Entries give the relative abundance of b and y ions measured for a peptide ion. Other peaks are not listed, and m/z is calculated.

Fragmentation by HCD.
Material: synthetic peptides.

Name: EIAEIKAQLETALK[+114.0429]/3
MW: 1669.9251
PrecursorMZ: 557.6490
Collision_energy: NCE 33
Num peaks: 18
243.134 18 b2
261.156 100 y1
273.666 1 y4 2+
314.171 7 b3
374.240 53 y2
443.214 2 b4
445.277 12 y3
546.325 13 y4
614.867 4 y10 2+
675.367 5 y5
679.388 2 y11 2+
684.393 3 b6
714.906 7 y12 2+
788.451 4 y6
883.488 9 b8
987.547 4 y8
996.572 1 b9
1115.642 4 y9

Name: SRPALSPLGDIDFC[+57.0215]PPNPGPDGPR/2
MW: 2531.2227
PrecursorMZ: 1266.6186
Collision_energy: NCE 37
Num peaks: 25
175.119 11 y1
244.140 8 b2
272.172 2 y2
329.193 100 y3
412.230 2 b4
525.314 2 b5
541.273 3 y5
598.294 2 y6
612.346 4 b6
695.347 12 y7
879.505 2 b9
906.443 2 y9
994.532 27 b10
1003.496 14 y10
1107.616 2 b11
1163.526 3 y11
1222.643 23 b12
1310.595 17 y12
1369.711 1 b13
1425.622 2 y13
1529.742 3 b14
1538.706 8 y14
1710.754 1 y16
1837.890 4 b17
1920.891 3 y18

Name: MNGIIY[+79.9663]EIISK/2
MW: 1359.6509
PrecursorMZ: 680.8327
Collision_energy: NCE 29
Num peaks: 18
147.113 5 y1
234.145 20 y2
246.091 21 b2
303.112 33 b3
347.229 10 y3
416.196 11 b4
460.313 6 y4
473.238 10 y7 2+
529.780 2 y8 2+
589.356 7 y5
615.312 2 y10 2+
832.385 48 y6
901.353 1 b7
945.469 100 y7
1014.437 2 b8
1058.553 13 y8
1115.575 46 y9
1229.618 9 y10

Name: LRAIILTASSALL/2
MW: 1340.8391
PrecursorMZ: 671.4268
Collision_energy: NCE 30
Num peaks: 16
132.102 32 y1
245.186 59 y2
391.268 18 b7 2+
426.787 34 b8 2+
454.314 6 b4
470.303 9 b9 2+
513.819 2 b10 2+
549.338 5 b11 2+
567.398 14 b5
680.482 27 b6
781.529 21 b7
852.567 22 b8
939.599 11 b9
1026.631 14 b10
1097.668 100 b11
1210.752 12 b12

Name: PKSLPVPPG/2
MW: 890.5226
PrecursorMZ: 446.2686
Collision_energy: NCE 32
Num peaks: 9
173.092 47 y2
226.155 10 b2
262.166 3 b5 2+
270.145 100 y3
313.187 3 b3
426.271 8 b4
523.324 9 b5
622.392 18 b6
719.445 3 b7

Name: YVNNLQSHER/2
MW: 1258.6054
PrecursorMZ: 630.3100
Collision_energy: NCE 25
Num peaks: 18
175.119 10 y1
263.139 28 b2
304.162 11 y2
377.182 10 b3
441.220 12 y3
442.223 5 y7 2+
491.225 17 b4
499.244 100 y8 2+
528.253 30 y4
548.778 22 y9 2+
604.309 16 b5
656.311 50 y5
732.367 7 b6
769.395 21 y6
883.438 19 y7
956.458 5 b8
997.481 75 y8
1085.501 7 b9

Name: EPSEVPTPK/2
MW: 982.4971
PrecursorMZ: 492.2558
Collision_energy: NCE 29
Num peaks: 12
147.113 4 y1
227.103 2 b2
244.166 72 y2
271.171 1 y5 2+
345.213 12 y3
379.208 6 y7 2+
427.735 15 y8 2+
442.266 100 y4
541.334 68 y5
670.377 12 y6
757.409 60 y7
854.462 1 y8

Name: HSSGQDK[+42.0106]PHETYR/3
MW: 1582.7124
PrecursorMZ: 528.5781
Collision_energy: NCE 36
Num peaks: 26
175.119 12 y1
225.098 26 b2
312.130 2 b3
338.182 5 y2
353.169 21 y5 2+
369.152 2 b4
401.696 18 y6 2+
439.230 18 y3
486.749 11 y7 2+
497.210 3 b5
508.731 2 b9 2+
544.262 2 y8 2+
568.273 31 y4
608.291 1 y9 2+
612.237 11 b6
623.776 1 b11 2+
636.802 7 y10 2+
680.318 7 y11 2+
705.331 26 y5
723.834 9 y12 2+
782.343 6 b7
802.384 100 y6
879.396 1 b8
972.490 11 y7
1087.517 11 y8
1272.597 1 y10